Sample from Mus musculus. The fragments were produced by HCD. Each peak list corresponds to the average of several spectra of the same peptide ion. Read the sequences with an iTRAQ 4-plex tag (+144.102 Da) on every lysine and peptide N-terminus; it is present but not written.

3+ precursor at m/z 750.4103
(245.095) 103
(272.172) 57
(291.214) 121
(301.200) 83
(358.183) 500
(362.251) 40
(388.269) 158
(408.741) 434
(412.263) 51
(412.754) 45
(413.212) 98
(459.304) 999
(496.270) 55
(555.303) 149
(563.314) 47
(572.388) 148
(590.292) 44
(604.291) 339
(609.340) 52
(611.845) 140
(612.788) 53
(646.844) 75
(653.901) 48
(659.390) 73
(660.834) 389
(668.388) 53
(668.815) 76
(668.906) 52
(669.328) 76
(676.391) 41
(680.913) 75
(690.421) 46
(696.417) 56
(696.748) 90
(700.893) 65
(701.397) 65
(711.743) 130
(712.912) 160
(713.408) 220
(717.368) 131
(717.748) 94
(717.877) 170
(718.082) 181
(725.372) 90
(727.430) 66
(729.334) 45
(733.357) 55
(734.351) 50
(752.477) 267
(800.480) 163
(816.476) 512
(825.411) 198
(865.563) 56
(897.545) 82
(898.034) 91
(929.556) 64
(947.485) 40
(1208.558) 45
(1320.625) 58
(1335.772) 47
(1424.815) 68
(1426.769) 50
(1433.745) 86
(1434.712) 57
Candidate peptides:
#1 GSS(+79.97)PKPPGMILPM(+15.99)IPAK	90%
#2 GS(+79.97)SPKPPGMILPM(+15.99)IPAK	10%
Positional isomers that this scan does not fully resolve.
Molecular formula: C90[13C]9H170N22[15N]3O27PS2; Theoretical neutral mass: 2248.2090 Da; Backbone bonds with an ion: 9 of 16; Source protein: SH3 and PX domain-containing protein 2B (Sh3pxd2b, A2AAY5); Residues the ladder does not order: G1-S3, P4-K5, P6-M9, P12-M13
Marked peaks under the best match: 245.095 (int. PM(+15.99)), 291.214 (y1), 358.183 (b3-H3PO4), 362.251 (y2), 408.741 (y6(2+)), 413.212 (b5(2+)), 459.304 (y3), 555.303 (b9-H3PO4(2+)), 572.388 (y4), 604.291 (b9(2+)), 609.340 (int. PPGMIL), 611.845 (b10-H3PO4(2+)), 660.834 (b10(2+)), 668.388 (b11-H3PO4(2+)), 680.913 (y12-CH4SO(2+)), 712.912 (y12(2+)), 713.408 (y12(2+) M+1), 717.368 (b11(2+)), 717.748 (parent-H3PO4(3+)), 717.877 (b11(2+) M+1), 718.082 (parent-H3PO4(3+) M+1), 727.430 (b5-H3PO4), 752.477 (y6-CH4SO), 816.476 (y6), 825.411 (b5), 865.563 (y7-CH4SO), 897.545 (y14(2+)), 898.034 (y14(2+) M+1), 929.556 (y7), 1335.772 (b11-H3PO4), 1424.815 (y12), 1433.745 (b11)